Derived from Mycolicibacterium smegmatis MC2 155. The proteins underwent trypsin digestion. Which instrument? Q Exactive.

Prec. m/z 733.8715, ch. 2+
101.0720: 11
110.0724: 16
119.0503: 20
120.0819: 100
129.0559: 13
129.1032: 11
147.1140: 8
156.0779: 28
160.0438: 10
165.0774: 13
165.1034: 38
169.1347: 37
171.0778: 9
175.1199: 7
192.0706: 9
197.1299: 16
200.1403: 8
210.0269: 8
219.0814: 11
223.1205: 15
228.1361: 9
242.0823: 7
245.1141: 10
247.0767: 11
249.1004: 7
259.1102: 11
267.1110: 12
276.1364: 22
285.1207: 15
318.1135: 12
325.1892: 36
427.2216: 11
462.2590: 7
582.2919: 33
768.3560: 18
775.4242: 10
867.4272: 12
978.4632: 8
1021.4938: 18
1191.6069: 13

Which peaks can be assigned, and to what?
120.0819 → imm(F)
169.1347 → PV-CO internal
325.1892 → QPV internal
582.2919 → y(5)+
156.0779 → y(1)+
276.1364 → b(2)+
768.3560 → y(7)+
197.1299 → PV internal
110.0724 → imm(H)
285.1207 → y(2)+
1191.6069 → y(11)+
267.1110 → y(2)-H2O+
867.4272 → y(8)+
427.2216 → EPTV internal
259.1102 → b(2)-NH3+
101.0720 → imm(Q)
228.1361 → VQ internal
978.4632 → y(9)-NH3+
200.1403 → VQ-CO internal

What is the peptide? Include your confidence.
* FQPVQVGEPTVEH - 0.99

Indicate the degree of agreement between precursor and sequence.
That is an error of +5.7 ppm, since the calculated m/z is 733.8673.

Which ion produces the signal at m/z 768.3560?
The signal at m/z 768.3560 is annotated y(7)+: the last 7 residues (GEPTVEH), charge 1+.

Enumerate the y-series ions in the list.
y1, y2, y5, y7, y8 and y11.

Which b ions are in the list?
b2.